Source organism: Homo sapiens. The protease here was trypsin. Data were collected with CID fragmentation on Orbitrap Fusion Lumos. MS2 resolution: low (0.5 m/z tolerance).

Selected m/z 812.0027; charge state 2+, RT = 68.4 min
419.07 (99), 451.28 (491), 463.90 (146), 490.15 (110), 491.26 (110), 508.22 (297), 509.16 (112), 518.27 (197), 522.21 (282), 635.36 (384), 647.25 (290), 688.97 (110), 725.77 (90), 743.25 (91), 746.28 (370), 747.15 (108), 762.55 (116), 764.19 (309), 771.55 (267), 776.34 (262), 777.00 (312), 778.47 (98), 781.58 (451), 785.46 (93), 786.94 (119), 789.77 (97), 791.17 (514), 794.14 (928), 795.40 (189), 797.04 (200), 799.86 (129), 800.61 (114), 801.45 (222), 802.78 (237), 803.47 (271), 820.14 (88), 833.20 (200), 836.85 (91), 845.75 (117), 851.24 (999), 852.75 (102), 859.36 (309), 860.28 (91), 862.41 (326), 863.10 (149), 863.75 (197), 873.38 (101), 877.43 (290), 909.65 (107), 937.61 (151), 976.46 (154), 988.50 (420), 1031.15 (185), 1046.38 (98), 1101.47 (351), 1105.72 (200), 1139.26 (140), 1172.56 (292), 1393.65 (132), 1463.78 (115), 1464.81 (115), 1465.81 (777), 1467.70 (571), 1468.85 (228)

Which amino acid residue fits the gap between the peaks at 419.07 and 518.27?
The gap amounts to 99.20; the matching residue is valine (V) at residue mass 99.07.

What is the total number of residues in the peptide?
The peptide has 9 residues.

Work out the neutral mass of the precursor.
1621.991 Da. Working: subtract the proton mass 1.00728 from the m/z, then multiply by 2.

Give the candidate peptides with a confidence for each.
1) [TMTpro]-NVEVIELAK[TMTpro] (confidence 0.99)

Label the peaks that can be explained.
y1 at 451.28; y2 at 522.21; y3 at 635.36; y4 at 764.19; y5 at 877.43; y6 at 976.46; b1 at 419.07; b2 at 518.27; b3 at 647.25; b4 at 746.28; b5 at 859.36; b6 at 988.50; b7 at 1101.47; b8 at 1172.56; a2 at 490.15; parent-H2O++ at 802.78; b4 isotope at 747.15; b5 isotope at 860.28